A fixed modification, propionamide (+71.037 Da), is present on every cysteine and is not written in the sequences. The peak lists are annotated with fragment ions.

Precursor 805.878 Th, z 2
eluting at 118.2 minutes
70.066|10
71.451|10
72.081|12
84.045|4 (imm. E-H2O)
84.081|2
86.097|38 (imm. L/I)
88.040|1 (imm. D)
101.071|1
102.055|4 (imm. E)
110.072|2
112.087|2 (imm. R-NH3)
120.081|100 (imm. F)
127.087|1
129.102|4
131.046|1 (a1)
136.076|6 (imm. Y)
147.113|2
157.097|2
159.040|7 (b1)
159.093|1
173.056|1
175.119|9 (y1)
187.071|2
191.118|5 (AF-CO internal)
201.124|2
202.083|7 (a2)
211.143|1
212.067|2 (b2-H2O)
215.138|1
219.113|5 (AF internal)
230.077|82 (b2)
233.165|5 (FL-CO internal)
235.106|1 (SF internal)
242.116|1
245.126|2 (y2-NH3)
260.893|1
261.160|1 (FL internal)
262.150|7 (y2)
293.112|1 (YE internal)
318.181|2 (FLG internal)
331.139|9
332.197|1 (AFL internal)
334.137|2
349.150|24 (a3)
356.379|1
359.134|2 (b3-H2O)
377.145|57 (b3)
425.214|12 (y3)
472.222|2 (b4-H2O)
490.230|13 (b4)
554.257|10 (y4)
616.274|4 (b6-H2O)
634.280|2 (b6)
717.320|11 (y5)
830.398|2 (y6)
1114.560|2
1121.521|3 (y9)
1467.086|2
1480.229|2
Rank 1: [Carbamyl]-DAFLGSFLYEYSR
P(correct): 0.90
Calculated monoisotopic mass: 1609.7413 Da
Intensity explained: 85%
Cleavages seen: 11 of 12
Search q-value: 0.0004
From protein: Albumin (ALB, P02769)
Position in protein: 347-359
Species: Bos taurus
Neutral mass: 1609.741 Da

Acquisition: Biological source: Homo sapiens. Recorded for this sample: strain: SH-SY5Y; material: cell lysate tryptic digest (pooled, untreated cells); treatment: tyrosinase conversion; dose: tyrosinase:peptide 1:1. The digesting enzyme was trypsin. MS instrument: Q Exactive.